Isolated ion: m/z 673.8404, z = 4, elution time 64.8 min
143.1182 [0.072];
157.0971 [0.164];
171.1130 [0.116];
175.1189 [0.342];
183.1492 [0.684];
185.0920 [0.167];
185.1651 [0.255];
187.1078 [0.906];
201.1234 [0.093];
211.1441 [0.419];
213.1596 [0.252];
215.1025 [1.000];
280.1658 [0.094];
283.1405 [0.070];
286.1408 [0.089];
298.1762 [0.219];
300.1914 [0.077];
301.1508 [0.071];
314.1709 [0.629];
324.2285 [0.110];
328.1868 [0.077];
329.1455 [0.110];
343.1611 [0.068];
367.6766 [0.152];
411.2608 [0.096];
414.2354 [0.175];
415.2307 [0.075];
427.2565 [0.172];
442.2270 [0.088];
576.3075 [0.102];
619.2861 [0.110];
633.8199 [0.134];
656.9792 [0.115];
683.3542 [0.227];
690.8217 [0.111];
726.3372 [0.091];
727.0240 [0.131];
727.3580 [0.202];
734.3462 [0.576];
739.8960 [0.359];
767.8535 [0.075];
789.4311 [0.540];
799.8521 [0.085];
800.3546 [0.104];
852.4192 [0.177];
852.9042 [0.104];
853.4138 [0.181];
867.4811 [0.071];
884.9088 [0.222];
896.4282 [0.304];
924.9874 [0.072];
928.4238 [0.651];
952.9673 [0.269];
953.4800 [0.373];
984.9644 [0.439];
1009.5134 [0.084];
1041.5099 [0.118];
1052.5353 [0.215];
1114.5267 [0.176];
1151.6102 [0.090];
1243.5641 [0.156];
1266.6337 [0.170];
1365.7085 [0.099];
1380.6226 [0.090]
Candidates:
1. DVVLSPILSGIM[+15.9949]AHESVGHPFEADR	0.99
Calculated monoisotopic mass: 2691.3327 Da; Precursor error: -0.1 ppm; Matched intensity: 72%; Bond coverage: 16 of 24; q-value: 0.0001; Observed mass: 2691.332 Da
Ion assignments:
internal-GI-CO: 143.1182
internal-VG: 157.0971
internal-GI: 171.1130
y1: 175.1189
internal-PI-CO: 183.1492
internal-SP: 185.0920
internal-VL-CO: 185.1651
a2: 187.1078
internal-LS: 201.1234
internal-PI: 211.1441
internal-VL: 213.1596
b2: 215.1025
internal-LSP-H2O: 280.1658
internal-LSP: 298.1762
internal-VLS: 300.1914
b3: 314.1709
internal-PIL: 324.2285
y6++: 367.6766
internal-LSPI: 411.2608
b4: 427.2565
y17+++: 619.2861
y18+++: 656.9792
y12++: 690.8217
y13++: 726.3372
y20+++: 727.0240
y20+++ iso1: 727.3580
y6: 734.3462
y14-CH4SO++: 767.8535
y14++: 799.8521
y14++ iso1: 800.3546
y16-CH4SO++: 852.9042
y16++: 884.9088
y8: 928.4238
y18-CH4SO++: 952.9673
y18++: 984.9644
y19-CH4SO++: 1009.5134
y19++: 1041.5099
y10: 1114.5267
y11: 1243.5641
y12: 1380.6226

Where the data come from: Sample conditions: organism: Metallosphaera javensis; material: whole cells; treatment: none (host monoculture). Peptides were generated by digestion with trypsin. Acquisition details: instrument Orbitrap Exploris 480, fragmentation HCD.